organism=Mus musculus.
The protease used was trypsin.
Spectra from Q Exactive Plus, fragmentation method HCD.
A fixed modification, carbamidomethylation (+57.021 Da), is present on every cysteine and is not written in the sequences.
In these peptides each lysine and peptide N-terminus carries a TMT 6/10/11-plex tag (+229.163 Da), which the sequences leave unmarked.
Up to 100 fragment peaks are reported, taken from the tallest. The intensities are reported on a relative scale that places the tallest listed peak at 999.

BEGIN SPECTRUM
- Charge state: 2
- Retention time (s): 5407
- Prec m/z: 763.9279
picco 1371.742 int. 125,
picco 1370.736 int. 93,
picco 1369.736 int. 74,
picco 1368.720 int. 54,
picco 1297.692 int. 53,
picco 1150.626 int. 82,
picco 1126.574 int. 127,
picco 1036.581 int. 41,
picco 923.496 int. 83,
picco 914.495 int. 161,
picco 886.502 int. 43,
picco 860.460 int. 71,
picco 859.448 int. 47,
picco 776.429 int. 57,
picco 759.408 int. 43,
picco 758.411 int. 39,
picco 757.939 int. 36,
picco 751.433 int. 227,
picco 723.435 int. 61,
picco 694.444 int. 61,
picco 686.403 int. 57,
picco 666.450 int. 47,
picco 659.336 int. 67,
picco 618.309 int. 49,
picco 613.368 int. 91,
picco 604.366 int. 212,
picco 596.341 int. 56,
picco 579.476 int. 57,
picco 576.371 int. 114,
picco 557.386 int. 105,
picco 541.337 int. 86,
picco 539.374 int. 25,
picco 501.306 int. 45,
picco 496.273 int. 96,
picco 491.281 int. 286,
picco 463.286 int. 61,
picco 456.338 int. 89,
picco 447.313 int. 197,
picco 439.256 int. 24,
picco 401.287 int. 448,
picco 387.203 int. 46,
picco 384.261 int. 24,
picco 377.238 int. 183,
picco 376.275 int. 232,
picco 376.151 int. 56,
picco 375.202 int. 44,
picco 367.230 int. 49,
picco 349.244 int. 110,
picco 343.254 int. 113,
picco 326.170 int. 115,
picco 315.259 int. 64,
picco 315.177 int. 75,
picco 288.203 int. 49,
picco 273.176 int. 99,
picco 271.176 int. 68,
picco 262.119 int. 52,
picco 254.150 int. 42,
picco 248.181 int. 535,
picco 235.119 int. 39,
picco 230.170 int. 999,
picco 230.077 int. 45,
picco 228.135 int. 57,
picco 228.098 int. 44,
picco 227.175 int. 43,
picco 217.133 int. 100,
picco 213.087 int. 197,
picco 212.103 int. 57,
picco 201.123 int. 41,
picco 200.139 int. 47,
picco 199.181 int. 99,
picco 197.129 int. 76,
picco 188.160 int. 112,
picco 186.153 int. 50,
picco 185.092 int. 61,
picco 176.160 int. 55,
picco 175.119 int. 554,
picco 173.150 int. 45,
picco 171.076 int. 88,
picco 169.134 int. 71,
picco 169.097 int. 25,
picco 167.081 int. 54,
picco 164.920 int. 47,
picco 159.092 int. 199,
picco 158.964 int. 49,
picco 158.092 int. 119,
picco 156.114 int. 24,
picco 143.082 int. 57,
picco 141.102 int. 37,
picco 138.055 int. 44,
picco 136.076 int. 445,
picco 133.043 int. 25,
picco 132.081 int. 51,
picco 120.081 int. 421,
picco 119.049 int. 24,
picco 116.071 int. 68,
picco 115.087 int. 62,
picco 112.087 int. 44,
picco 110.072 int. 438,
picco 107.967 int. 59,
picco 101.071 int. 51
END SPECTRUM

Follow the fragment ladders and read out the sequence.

For the precursor at m/z 763.9279 in charge state 2+, the neutral mass is 1525.841 Da.

Reading from the C-terminal end, the y series starts at water plus a proton (19.018):
y1 175.119: +156.101 = R
y2 288.203: +113.084 = L/I
y3 401.287: +113.084 = L/I
y5 613.368: +212.081 = a gap consistent with D + P
y6 776.429: +163.061 = Y
y7 923.496: +147.067 = F
y8 1036.581: +113.085 = L/I
y9 1150.626: +114.045 = N
From the last y ion up to MH+: 376.22 = F with the terminal +229.16

b series from the N-terminal end, starting value H+ (1.007):
b1 377.238: +376.231 = F with the terminal +229.16
b2 491.281: +114.043 = N
b3 604.366: +113.085 = L/I
b4 751.433: +147.067 = F
b5 914.495: +163.062 = Y
b7 1126.574: +212.079 = a gap consistent with D + P
Last b ion to whole peptide (MH+, less water): 382.26 = an unread stretch

Combined: FNLFY<212.079>LLR. These steps give only the mass of each gap. Read L as L or I.

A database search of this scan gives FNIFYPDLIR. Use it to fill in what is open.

PD weighs 212.080, for the gap of 212.079.
Its calculated mass is 1525.850 Da, and the precursor gives 1525.841.

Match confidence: 0.99
Fragment ions:
230.170,whole tag
175.119,y1
401.287,y3
136.076,immonium Y
120.081,immonium F
491.281,b2
751.433,b4
604.366,b3
377.238,b1
914.495,b5
1126.574,b7
158.092,y1-NH3
326.170,internal-PDL
576.371,a3
349.244,a1
613.368,y5
923.496,y7
1150.626,y9
271.176,y2-NH3
463.286,a2
723.435,a4
776.429,y6
596.341,y5-NH3
376.151,internal-YPD
288.203,y2
375.202,internal-NIF
112.087,immonium R-NH3
886.502,a5
759.408,y6-NH3
1036.581,y8
758.411,y6-H2O
439.256,internal-PDLI
384.261,y3-NH3